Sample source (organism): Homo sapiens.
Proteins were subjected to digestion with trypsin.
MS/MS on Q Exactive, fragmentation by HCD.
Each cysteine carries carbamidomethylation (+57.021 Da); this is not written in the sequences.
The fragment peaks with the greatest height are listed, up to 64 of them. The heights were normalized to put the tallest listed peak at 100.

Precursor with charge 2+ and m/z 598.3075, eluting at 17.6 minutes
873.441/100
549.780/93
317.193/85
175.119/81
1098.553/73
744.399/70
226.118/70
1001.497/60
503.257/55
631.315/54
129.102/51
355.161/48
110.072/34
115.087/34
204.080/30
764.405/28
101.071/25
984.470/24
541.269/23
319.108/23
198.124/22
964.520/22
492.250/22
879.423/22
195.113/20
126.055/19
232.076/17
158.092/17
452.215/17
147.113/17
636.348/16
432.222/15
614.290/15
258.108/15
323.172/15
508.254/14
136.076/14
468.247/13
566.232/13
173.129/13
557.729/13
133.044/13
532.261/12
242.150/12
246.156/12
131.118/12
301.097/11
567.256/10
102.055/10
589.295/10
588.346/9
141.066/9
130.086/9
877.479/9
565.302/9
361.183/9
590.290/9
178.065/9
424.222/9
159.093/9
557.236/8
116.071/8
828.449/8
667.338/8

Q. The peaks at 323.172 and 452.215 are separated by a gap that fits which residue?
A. The separation is 129.043, consistent with glutamate (E) at residue mass 129.043.

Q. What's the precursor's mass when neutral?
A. 1194.600 Da = 2 × (m/z − 1.00728).

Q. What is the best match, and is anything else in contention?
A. PPQELQADAAR
Probability correct: 99%

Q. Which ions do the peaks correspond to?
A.
101.07	Q immonium
102.06	E immonium
158.09	y1-NH3
175.12	y1
195.11	b2
198.12	int(PQ-CO)
226.12	int(PQ)
242.15	int(LQ)
246.16	y2
258.11	int(QE)
317.19	y3
323.17	b3
355.16	int(PQE)
424.22	a4
432.22	y4
452.22	b4
468.25	int(PQEL)
492.25	y9-H2O++
503.26	y5
541.27	y10-NH3++
549.78	y10++
565.30	b5
589.30	precursor-H2O++
614.29	y6-NH3
631.32	y6
667.34	int(PQELQA)
744.40	y7
873.44	y8
879.42	b8
984.47	y9-NH3
1001.50	y9
1098.55	y10

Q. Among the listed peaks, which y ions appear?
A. y1, y2, y3, y4, y5, y6, y7, y8, y9 and y10.